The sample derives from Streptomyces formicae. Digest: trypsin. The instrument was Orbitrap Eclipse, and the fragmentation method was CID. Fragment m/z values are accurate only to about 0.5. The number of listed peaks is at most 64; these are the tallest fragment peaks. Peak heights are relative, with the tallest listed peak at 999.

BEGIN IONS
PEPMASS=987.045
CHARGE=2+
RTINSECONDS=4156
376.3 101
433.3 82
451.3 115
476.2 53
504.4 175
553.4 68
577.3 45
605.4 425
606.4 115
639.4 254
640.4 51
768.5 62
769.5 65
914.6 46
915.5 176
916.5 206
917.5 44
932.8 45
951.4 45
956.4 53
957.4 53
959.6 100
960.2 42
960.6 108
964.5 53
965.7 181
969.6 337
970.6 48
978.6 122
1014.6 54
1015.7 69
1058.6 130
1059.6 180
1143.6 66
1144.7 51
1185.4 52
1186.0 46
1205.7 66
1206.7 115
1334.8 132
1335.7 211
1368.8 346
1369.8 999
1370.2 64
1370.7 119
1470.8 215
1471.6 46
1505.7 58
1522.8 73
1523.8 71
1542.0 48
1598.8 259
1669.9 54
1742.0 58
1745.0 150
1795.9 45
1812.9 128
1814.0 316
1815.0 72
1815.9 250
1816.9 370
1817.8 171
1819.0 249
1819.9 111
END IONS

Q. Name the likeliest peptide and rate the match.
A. [TMTpro]-AGATPQEVFESTK[TMTpro] (confidence 99%)

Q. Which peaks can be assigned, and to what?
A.
451.3: y1 +K[TMTpro]
639.4: y3 +ST
768.5: y4 +E
915.5: y5 +F
1014.6: y6 +V
1143.6: y7 +E
1368.8: y9 +PQ
376.3: b1 +[TMTpro]-A
433.3: b2 +G
504.4: b3 +A
605.4: b4 +T
959.6: b7 +PQE
1058.6: b8 +V
1205.7: b9 +F
1334.8: b10 +E
1505.7: b12-NH3
476.2: a3
577.3: a4
606.4: b4 iso1
640.4: y3 iso1
1144.7: y7 iso1